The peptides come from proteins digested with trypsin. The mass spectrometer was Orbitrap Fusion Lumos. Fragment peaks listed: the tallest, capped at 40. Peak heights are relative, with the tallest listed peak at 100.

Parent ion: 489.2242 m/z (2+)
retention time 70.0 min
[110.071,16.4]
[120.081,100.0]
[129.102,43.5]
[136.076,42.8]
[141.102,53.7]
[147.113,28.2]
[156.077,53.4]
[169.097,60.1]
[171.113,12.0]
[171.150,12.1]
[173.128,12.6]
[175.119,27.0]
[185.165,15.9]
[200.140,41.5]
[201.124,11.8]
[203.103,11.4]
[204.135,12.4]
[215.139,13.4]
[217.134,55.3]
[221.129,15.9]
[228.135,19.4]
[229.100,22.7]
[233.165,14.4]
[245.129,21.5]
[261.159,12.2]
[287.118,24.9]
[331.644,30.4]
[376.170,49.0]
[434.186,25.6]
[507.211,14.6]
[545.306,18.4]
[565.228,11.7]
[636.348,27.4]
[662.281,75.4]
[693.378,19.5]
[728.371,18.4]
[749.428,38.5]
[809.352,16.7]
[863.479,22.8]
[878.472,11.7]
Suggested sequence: APFPMFMH
How sure: 99%
Mods: none
Chemical formula: C47H64N10O9S2
Theoretical neutral mass: 976.4299 Da
Explained intensity: 56%
Cleavages seen: 6 of 7
Specificity: one end was not made by the enzyme
Residues the ladder does not order: A1-P2
Identified fragments: 120.08 -> F immonium, 662.28 -> y5, 169.10 -> b2, 217.13 -> PF-CO internal, 141.10 -> a2, 156.08 -> y1, 376.17 -> FPM internal, 331.64 -> y5²⁺, 434.19 -> y3, 287.12 -> y2, 229.10 -> PM internal, 245.13 -> PF internal, 809.35 -> y6, 110.07 -> H immonium, 507.21 -> PMFM internal, 565.23 -> y4